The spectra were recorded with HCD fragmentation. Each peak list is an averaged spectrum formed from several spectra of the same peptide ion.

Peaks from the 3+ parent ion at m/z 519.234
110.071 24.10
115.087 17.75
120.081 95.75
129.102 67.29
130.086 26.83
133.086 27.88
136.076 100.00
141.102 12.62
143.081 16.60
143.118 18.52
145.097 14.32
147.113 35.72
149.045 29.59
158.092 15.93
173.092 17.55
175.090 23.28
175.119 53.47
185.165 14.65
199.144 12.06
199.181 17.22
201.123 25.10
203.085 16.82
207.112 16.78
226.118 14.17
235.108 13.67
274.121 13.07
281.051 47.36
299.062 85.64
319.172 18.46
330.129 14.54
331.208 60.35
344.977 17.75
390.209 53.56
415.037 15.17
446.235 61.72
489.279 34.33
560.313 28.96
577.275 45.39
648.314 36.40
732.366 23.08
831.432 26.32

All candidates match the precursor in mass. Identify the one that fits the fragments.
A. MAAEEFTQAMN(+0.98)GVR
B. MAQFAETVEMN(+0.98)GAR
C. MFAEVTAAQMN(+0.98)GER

Result: A, MAAEEFTQAMN(+0.98)GVR.

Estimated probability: 99%
Assignments: 120.081 (immonium F), 446.235 (y4+), 331.208 (y3+), 175.119 (y1+), 577.275 (y5+), 648.314 (y6+), 175.090 (a2+), 203.085 (b2+), 158.092 (y1-NH3+), 330.129 (int(AEE)), 274.121 (b3+)